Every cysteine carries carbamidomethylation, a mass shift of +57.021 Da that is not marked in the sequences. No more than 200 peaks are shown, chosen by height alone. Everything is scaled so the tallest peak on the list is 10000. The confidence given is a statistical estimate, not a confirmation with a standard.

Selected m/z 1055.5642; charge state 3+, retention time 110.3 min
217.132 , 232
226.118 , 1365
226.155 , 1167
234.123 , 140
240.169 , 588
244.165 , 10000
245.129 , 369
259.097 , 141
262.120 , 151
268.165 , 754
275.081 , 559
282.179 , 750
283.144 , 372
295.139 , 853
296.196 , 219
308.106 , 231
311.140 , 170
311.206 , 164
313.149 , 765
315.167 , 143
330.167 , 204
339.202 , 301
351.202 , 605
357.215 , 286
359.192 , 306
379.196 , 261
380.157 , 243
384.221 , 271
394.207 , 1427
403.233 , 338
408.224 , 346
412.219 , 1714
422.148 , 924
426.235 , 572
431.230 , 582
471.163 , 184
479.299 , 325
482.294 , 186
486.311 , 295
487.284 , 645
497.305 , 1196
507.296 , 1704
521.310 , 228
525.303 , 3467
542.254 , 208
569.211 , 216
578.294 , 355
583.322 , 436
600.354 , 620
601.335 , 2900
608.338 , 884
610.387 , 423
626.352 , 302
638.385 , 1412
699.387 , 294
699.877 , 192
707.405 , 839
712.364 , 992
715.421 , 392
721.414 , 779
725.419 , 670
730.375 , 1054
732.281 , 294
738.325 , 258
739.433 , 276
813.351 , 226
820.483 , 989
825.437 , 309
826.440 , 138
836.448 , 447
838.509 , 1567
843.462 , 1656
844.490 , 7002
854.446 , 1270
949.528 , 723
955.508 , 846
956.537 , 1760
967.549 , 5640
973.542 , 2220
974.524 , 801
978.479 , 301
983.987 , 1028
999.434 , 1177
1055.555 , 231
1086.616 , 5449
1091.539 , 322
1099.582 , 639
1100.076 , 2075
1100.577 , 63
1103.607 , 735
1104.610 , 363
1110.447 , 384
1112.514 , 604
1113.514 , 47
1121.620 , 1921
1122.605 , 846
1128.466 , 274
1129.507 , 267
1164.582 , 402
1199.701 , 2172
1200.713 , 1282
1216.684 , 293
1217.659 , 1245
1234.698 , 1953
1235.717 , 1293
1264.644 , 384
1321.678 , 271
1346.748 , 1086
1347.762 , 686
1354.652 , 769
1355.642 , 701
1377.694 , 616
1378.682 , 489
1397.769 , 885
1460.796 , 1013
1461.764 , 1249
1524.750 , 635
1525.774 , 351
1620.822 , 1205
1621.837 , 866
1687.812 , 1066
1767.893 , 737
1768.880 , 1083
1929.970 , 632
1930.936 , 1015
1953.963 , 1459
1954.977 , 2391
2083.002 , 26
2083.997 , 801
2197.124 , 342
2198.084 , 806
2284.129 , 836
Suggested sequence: LPAGSVITVEPGIYFCNFIIEPFLKDPK
Probability: 80%
Not ruled out: PLAGSVITVEPGIYFCNFIIEPFLKDPK [15%]
Fragment ions (best match): 217.132: internal PF-CO, 226.118: internal PAG, 226.155: y2-H2O, 234.123: internal NF-CO, 244.165: y2, 245.129: internal PF, 262.120: internal NF, 268.165: internal PGI, 275.081: internal CN, 282.179: b3, 283.144: internal YF-CO, 308.106: internal FC, 311.140: internal YF, 311.206: a4, 313.149: internal PAGS, 315.167: internal AGSV, 330.167: internal TVE, 339.202: b4, 357.215: internal LKD, 359.192: y3, 408.224: b5-H2O, 412.219: internal PAGSV, 422.148: internal FCN, 426.235: b5, 431.230: internal PGIY, 487.284: y4, 497.305: a6, 507.296: b6-H2O, 525.303: b6, 578.294: internal PGIYF, 600.354: y10^2, 601.335: internal PFLKD, 610.387: a7, 638.385: b7, 721.414: b8-H2O, 738.325: internal PGIYFC, 739.433: b8, 820.483: b9-H2O, 838.509: b9, 844.490: y7, 949.528: b10-H2O, 955.508: y8-H2O, 967.549: b10, 973.542: y8, 1055.555: p^3, 1086.616: y9, 1099.582: y18^2, 1103.607: b12-H2O, 1104.610: b12-H2O iso1, 1121.620: b12, 1199.701: y10, 1200.713: y10 iso1, 1216.684: b13-H2O, 1234.698: b13, 1346.748: y11, 1347.762: y11 iso1, 1397.769: b14, 1460.796: y12, 1620.822: y13, 1621.837: y13 iso1, 1767.893: y14

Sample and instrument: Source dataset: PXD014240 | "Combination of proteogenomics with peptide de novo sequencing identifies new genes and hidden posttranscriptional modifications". The sample derives from Sordaria macrospora. Recorded for this sample: strain: R19027 (wild type); genotype: wild type; genome: PRJNA391581; material: mycelium; time: 7 days; medium: BMM liquid medium; method: trypsin digestion, pH 8. Enzyme: trypsin.